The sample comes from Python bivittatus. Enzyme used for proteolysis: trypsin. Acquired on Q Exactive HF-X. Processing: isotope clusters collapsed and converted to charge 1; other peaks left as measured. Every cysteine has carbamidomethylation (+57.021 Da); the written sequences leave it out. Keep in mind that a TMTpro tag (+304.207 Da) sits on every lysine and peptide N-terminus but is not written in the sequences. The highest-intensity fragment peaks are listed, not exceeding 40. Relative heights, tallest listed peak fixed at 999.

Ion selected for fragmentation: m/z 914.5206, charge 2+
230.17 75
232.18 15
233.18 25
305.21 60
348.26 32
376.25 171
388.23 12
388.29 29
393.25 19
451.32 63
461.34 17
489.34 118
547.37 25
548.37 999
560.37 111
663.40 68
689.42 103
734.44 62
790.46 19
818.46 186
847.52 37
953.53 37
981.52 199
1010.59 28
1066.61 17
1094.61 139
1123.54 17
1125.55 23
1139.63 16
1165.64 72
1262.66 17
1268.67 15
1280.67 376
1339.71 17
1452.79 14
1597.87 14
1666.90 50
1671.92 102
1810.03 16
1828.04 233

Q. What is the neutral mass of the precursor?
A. 1827.027 Da, from (m/z − 1.00728) × 2.

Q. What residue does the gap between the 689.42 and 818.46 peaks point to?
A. Observed difference: 129.04. Matching residue: glutamate (E). Residue mass: 129.04.

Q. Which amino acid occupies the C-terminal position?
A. Lysine, written K.

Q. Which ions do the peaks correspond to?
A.
y1 +K 451.32
y2 +P 548.37
y3 +D 663.40
y4 +A 734.44
y5 +I 847.52
y6 +Y 1010.59
y7 +E 1139.63
y8 +E 1268.67
y9 +A 1339.71
y10 +L 1452.79
b1 +A 376.25
b2 +L 489.34
b3 +A 560.37
b4 +E 689.42
b5 +E 818.46
b6 +Y 981.52
b7 +I 1094.61
b8 +A 1165.64
b9 +D 1280.67
b9-H2O 1262.66
a1 348.26
a2 461.34
a5 790.46
a6 953.53
a7 1066.61
precursor 1828.04
intact tag 305.21

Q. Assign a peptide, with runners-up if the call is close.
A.
1) ALAEEYIADPK (prob. 99%)